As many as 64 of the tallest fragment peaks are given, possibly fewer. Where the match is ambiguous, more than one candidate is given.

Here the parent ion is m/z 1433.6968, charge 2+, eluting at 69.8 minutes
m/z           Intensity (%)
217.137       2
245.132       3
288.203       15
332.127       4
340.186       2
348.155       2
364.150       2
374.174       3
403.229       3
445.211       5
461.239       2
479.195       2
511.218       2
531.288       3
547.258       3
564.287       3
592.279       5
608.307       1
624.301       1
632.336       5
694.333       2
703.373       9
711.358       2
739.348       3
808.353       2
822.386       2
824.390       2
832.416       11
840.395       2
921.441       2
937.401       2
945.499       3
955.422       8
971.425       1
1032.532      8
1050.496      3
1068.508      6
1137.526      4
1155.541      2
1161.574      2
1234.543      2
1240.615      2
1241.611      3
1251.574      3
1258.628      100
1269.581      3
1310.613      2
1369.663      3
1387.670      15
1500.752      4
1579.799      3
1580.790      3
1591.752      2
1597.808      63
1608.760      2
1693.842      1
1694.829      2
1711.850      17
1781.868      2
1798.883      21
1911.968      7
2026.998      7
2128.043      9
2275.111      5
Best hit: LMEAFFTDLSNPLEPESIEATQDLR, 99%
Monoisotopic mass: 2865.3742 Da; Error: +1.7 ppm; Backbone bonds with an ion: 22 of 24; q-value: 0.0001; Taxon: Synechocystis sp.; Observed mass: 2865.379 Da; Stretches of unproven order: L1-M2, L24-R25
Ion assignments: y2 = 288.203, y3 = 403.229, y4 = 531.288, y5 = 632.336, y6 = 703.373, y7 = 832.416, y8 = 945.499, y9 = 1032.532, y10 = 1161.574, y11 = 1258.628, y12 = 1387.670, y12++ = 694.333, y13 = 1500.752, y14 = 1597.808, y15 = 1711.850, y16 = 1798.883, y17 = 1911.968, y18 = 2026.998, y19 = 2128.043, y20 = 2275.111, b2 = 245.132, b3 = 374.174, b4 = 445.211, b5 = 592.279, b6 = 739.348, b7 = 840.395, b8 = 955.422, b9 = 1068.508, b10 = 1155.541, b11 = 1269.581, b14 = 1608.760, y11-H2O = 1240.615, y11-NH3 = 1241.611, y12-H2O = 1369.663, y14-H2O = 1579.799, y14-NH3 = 1580.790, y15-H2O = 1693.842, y15-NH3 = 1694.829, y16-NH3 = 1781.868, b7-H2O = 822.386, b9-H2O = 1050.496, b10-H2O = 1137.526, b11-H2O = 1251.574, a2 = 217.137, a5 = 564.287, a6 = 711.358, internal MEA = 332.127, internal PLE = 340.186, internal EAF = 348.155, internal FTD = 364.150, internal MEAF = 479.195, internal FFTD = 511.218

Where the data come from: Sampled organism(s): Synechocystis sp. PCC 6803 substr. GT-I. Sample details: strain: PCC 6803 substrain GT-I; material: cells; medium: BG-11; setting: turbidostat photobioreactor, artificial day-night light regime, 7% CO2. Proteins were proteolysed with trypsin. The measurements used Q Exactive HF as the mass spectrometer and HCD for fragmentation.